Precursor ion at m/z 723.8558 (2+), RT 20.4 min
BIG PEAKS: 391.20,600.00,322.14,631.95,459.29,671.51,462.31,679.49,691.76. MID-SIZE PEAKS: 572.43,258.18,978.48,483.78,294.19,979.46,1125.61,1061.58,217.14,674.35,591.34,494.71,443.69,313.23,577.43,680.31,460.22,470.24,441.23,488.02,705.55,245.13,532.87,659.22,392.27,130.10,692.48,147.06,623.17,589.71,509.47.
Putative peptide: ALHM(+15.99)GGDTSVAPFK
Certainty: 0.99
Mods: oxidation on M4
Elemental formula: C63H99N17O20S
Share of listed intensity explained: 41%
Bond coverage: 8 of 13
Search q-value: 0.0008
Species: Ruminiclostridium cellulolyticum
Order taken from the database: A1-L2, G5-S9
Assignments: y1 147.06, y3 391.20, y4 462.31, y10 978.48, y11 1125.61, y12^2 631.95, b3 322.14, b9^2 443.69, b12^2 577.43, y1-NH3 130.10, y13-H2O^2 679.49, a4 441.23, y2 or a3 294.19, y3 13C 392.27

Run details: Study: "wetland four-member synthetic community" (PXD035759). Conditions of this sample: organism: Ruminiclostridium cellulolyticum + Desulfovibrio vulgaris + Methanospirillum hungatei + Methanosaeta concilii; strain: H10 + Hildenborough + JF-1 + GP6; material: cells (quad-culture cell pellet); medium: modified VM medium with 10 g/L cellulose. The peptides come from proteins digested with trypsin. Measured on LTQ Orbitrap Elite (HCD). Fragment m/z values are accurate only to about 0.5.